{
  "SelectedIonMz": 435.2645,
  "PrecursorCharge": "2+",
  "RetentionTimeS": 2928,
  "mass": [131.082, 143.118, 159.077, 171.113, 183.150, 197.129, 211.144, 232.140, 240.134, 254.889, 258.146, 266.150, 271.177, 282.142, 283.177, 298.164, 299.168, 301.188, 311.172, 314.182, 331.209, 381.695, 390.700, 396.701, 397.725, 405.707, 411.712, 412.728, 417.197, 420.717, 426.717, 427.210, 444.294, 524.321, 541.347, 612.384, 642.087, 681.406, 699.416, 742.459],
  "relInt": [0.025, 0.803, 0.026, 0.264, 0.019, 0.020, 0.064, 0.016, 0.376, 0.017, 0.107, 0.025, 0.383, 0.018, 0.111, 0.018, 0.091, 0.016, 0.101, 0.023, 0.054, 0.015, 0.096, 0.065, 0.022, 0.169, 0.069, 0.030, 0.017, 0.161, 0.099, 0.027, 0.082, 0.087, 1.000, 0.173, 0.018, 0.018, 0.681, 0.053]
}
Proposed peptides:
1. VASALVPGR 75%
2. VASALPVGR 15%
Neutral mass: 868.514 Da
Labelled peaks for the leading candidate: y2 at 232.140, y5 at 541.347, y5^2+ at 271.177, y6 at 612.384, y7 at 699.416, b2 at 171.113, b3 at 258.146, y5-NH3 at 524.321, y7-H2O at 681.406, b3-H2O at 240.134, b4-H2O at 311.172, a2 at 143.118, int AS-CO at 131.082, int AS at 159.077, int VP at 197.129

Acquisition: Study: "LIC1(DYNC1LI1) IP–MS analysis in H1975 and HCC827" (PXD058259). organism=Homo sapiens. Sample conditions: strain: HCC827; material: cell lysate immunoprecipitate; extract: anti-V5 immunoprecipitation, in-gel digest. Protease: trypsin. How were the ions fragmented? By HCD.